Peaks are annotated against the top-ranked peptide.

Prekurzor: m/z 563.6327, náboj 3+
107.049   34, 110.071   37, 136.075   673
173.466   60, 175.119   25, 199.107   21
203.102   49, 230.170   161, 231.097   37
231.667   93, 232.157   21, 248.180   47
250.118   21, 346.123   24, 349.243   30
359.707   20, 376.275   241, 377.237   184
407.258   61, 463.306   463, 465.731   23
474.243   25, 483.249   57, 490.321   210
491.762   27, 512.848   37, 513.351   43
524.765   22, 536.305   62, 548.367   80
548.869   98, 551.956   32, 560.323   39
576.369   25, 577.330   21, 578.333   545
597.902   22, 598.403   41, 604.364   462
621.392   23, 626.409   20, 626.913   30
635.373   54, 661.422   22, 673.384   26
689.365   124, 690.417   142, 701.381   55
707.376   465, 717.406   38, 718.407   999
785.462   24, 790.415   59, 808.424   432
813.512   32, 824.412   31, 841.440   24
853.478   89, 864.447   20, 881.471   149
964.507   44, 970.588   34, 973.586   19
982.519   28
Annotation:
* 376.275 = y1+ +K(tmt)
* 463.306 = y2+ +S
* 232.157 = y2++
* 578.333 = y3+ +D
* 707.376 = y4+ +E
* 808.424 = y5+ +T
* 377.237 = b1+ +(tmt)-F
* 490.321 = b2+ +I
* 604.364 = b3+ +N
* 718.407 = b4+ +N
* 881.471 = b5+ +Y
* 982.519 = b6+ +T
* 560.323 = y3-H2O+
* 689.365 = y4-H2O+
* 790.415 = y5-H2O+
* 701.381 = b4-NH3+
* 864.447 = b5-NH3+
* 964.507 = b6-H2O+
* 349.243 = a1+
* 576.369 = a3+
* 690.417 = a4+
* 853.478 = a5+
* 203.102 = internal TE-CO
* 231.097 = internal TE
* 346.123 = internal TED
* 136.075 = imm(Y)
* 230.170 = whole tag
Peptide: (tmt)-FINNYTEDSK(tmt), 0.99
Monoisotopic mass: 1687.8823 Da
Precursor error: -3.6 ppm
Matched intensity: 81%
Cleavages seen: 9 of 9
Protein: Cholesterol oxidase (CTHT_0027980, G0S7F7)
Position in protein: 974-983
Protein's organism: Chaetomium thermophilum
Precursor neutral mass: 1687.876 Da
Order not fixed by the main ion series: none

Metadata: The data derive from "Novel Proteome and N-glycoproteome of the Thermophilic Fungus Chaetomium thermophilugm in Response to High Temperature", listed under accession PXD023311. The sample under study is from Thermochaetoides thermophila. Experimental condition: strain: CGMCC 3.17990; material: mycelium; medium: CCM medium; time: 3 days growth; temperature: 30, 50 and 55 °C mixed in one TMT set; fraction: 16. Enzyme used for proteolysis: trypsin. Fragment spectra were generated by HCD and measured on Q Exactive Plus.